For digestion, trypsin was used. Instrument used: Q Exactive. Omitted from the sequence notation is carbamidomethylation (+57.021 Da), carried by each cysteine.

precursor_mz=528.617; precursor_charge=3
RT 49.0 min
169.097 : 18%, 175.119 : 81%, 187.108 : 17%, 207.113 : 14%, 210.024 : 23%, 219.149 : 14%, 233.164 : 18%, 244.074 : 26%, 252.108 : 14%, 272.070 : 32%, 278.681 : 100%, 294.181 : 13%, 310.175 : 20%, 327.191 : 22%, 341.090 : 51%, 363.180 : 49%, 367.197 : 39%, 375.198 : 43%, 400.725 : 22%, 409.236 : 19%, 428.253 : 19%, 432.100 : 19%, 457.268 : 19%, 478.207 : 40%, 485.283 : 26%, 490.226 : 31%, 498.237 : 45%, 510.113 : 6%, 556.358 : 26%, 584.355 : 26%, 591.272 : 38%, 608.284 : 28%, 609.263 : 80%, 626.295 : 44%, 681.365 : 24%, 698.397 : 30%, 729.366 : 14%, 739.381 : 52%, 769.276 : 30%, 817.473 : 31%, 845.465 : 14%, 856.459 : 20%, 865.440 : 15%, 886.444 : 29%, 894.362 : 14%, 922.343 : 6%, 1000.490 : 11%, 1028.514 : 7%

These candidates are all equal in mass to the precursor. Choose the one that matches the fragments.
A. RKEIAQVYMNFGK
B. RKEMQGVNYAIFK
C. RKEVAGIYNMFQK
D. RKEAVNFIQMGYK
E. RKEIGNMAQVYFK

Candidate D: RKEAVNFIQMGYK.

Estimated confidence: 99%
What each peak is: 609.263 (y5-NH3) | 739.381 (y6) | 498.237 (y4) | 626.295 (y5) | 367.197 (y3) | 698.397 (b6) | 886.444 (y7) | 584.355 (b5) | 556.358 (a5) | 485.283 (b4) | 681.365 (b6-NH3) | 310.175 (y2) | 428.253 (int. KEAV) | 845.465 (b7) | 1000.490 (y8)